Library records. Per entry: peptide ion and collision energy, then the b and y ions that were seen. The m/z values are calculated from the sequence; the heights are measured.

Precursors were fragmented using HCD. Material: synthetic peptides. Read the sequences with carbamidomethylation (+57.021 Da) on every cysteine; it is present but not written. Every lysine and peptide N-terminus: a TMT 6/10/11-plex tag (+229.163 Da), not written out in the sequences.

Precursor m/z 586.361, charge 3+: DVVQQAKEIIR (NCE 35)
175.119 100 y1
288.203 7 y2
345.197 48 b1
401.287 21 y3
444.266 38 b2
479.816 4 y6++
530.330 8 y4
543.334 41 b3
543.845 3 y7++
607.875 5 y8++
614.377 13 b7++
657.409 8 y9++
671.393 19 b4
678.898 24 b8++
706.943 5 y10++
735.440 8 b9++
791.982 11 b10++
799.451 6 b5
870.488 4 b6
958.625 2 y6
1086.683 2 y7
1214.742 3 y8

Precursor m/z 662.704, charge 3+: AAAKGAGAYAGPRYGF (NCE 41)
166.086 34 y1
223.108 25 y2
301.207 100 b1
320.166 2 y5++
372.244 69 b2
386.171 5 y3
400.773 19 b4++
429.284 18 b5++
443.282 35 b3
464.803 19 b6++
493.313 48 b7++
528.832 85 b8++
542.272 2 y4
610.364 61 b9++
639.325 10 y5
645.882 35 b10++
674.393 38 b11++
696.346 18 y6
722.919 6 b12++
767.383 15 y7
772.415 6 y13++
800.539 3 b4
807.933 9 y14++
843.452 19 y15++
857.561 1 b5
930.447 12 y8
985.620 2 b7
1001.484 6 y9
1056.657 3 b8
1058.505 16 y10
1129.542 9 y11
1186.564 23 y12
1219.720 1 b9

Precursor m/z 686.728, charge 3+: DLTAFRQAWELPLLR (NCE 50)
175.119 100 y1
288.203 13 y2
345.197 70 b1
401.287 5 y3
458.281 35 b2
467.271 13 b6++
498.340 26 y4
559.329 60 b3
566.819 14 b8++
611.424 21 y5
630.366 49 b4
659.859 15 b9++
724.380 17 b10++
740.466 11 y6
750.428 4 y12++
777.434 17 b5
926.546 7 y7
933.536 4 b6
997.583 8 y8
1125.641 4 y9

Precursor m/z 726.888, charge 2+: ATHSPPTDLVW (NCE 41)
205.097 13 y1
301.207 17 b1
304.166 4 y2
362.203 21 b5++
402.255 39 b2
410.729 1 b6++
461.253 3 b7++
518.767 43 b8++
539.314 65 b3
626.346 100 b4
723.399 2 b5
827.430 1 y7
1036.526 10 b8

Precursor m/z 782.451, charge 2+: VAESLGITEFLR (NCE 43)
175.119 100 y1
288.203 16 y2
329.239 70 b1
400.276 39 b2
418.237 16 y7++
435.271 47 y3
529.318 48 b3
564.314 7 y4
616.350 50 b4
665.362 11 y5
729.434 30 b5
778.446 5 y6
786.456 99 b6
835.467 14 y7
899.540 17 b7
948.551 12 y8
1000.588 11 b8
1035.583 20 y9
1129.630 8 b9
1164.626 12 y10
1235.663 33 y11
1389.783 9 b11

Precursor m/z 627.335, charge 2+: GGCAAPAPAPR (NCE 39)
175.119 30 y1
256.153 4 y5++
272.172 22 y2
287.192 9 b1
344.213 7 b2
440.262 21 y4
504.244 18 b3
511.299 3 y5
575.281 43 b4
608.352 39 y6
646.318 100 b5
679.389 16 y7
743.371 7 b6
750.426 10 y8
814.408 62 b7
910.456 5 y9
911.461 4 b8
967.478 11 y10
982.498 27 b9

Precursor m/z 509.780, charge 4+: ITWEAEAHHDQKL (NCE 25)
132.102 1 y1
343.254 5 b1
359.872 3 y7+++
366.726 1 y4++
402.886 3 y8+++
426.565 24 y9+++
435.256 7 y5++
444.302 30 b2
469.579 5 y10+++
489.360 4 y2
503.785 14 y6++
516.586 2 b11+++
531.605 1 y11+++
539.304 25 y7++
584.303 1 b8++
603.825 40 y8++
617.418 2 y3
630.381 52 b3
635.672 2 b12+++
639.344 100 y9++
703.865 30 y10++
710.346 2 b10++
732.445 5 y4
759.424 27 b4
796.905 1 y11++
830.461 7 b5
869.504 5 y5
959.504 1 b6

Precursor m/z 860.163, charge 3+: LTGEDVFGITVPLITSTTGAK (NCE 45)
343.254 16 b1
376.276 30 y1
444.302 8 b2
447.313 8 y2
501.323 4 b3
504.334 18 y3
605.382 13 y4
630.366 8 b4
706.430 8 y5
745.393 100 b5
793.462 8 y6
844.461 45 b6
894.509 8 y7
991.530 16 b7
1007.593 2 y8
1048.551 28 b8
1161.635 4 b9
1262.683 2 b10

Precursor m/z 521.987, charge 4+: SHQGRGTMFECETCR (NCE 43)
175.119 100 y1
218.602 1 y3++
227.634 7 b2++
265.819 2 b5+++
284.826 1 b6+++
291.664 11 b3++
317.202 28 b1
318.509 5 b7+++
320.174 10 b4++
335.150 32 y2
398.225 23 b5++
426.736 14 b6++
436.197 63 y3
454.261 48 b2
477.259 56 b7++
542.780 33 b8++
565.240 39 y4
582.320 13 b3
639.341 8 b4
680.835 3 b10++
725.271 36 y5
953.511 4 b7
1001.382 2 y7
1084.552 2 b8

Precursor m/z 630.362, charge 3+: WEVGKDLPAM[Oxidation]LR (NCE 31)
175.119 21 y1
416.250 7 b1
545.292 14 b2
587.337 100 b6++
643.879 36 b7++
672.897 7 y10++
716.412 21 y6
727.924 14 b9++
737.418 7 y11++
801.442 14 b10++
857.984 7 b11++

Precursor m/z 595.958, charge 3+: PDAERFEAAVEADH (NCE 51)
156.077 100 y1
271.104 13 y2
342.141 3 y3
399.719 4 b5++
442.250 25 b2
473.253 1 b6++
513.287 9 b3
537.775 11 b7++
573.293 5 b8++
608.812 3 b9++
642.330 7 b4

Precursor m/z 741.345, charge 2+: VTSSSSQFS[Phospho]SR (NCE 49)
175.119 100 y1
262.151 40 y2
329.239 85 b1
396.158 8 y6++
430.286 44 b2
517.318 45 b3
604.350 38 b4
691.382 32 b5
778.414 14 b6

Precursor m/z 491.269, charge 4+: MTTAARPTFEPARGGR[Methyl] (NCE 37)
189.135 8 y1
230.143 1 y4++
246.156 5 y2
265.662 1 y5++
303.178 13 y3
314.188 100 y6++
361.211 7 b1
367.865 5 y10+++
378.709 2 y7++
431.244 18 b6++
443.578 2 y12+++
452.243 9 y8++
462.258 7 b2
467.257 2 y13+++
479.771 4 b7++
500.939 1 y14+++
502.767 15 y9++
530.295 17 b8++
534.622 10 y15+++
551.294 71 y10++
563.306 13 b3
603.829 20 b9++
627.369 3 y6
634.343 17 b4
668.350 45 b10++
705.380 9 b5
801.429 3 y15++

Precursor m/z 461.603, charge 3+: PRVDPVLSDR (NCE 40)
175.119 47 y1
242.166 35 b2++
290.146 2 y2
291.700 5 b3++
349.213 100 b4++
377.178 7 y3
397.740 6 b5++
447.274 4 b6++
483.324 2 b2
490.262 14 y4
503.816 1 b7++
582.393 2 b3
589.330 5 y5
604.845 1 b9++
686.383 51 y6
697.419 4 b4
801.410 1 y7
893.541 2 b6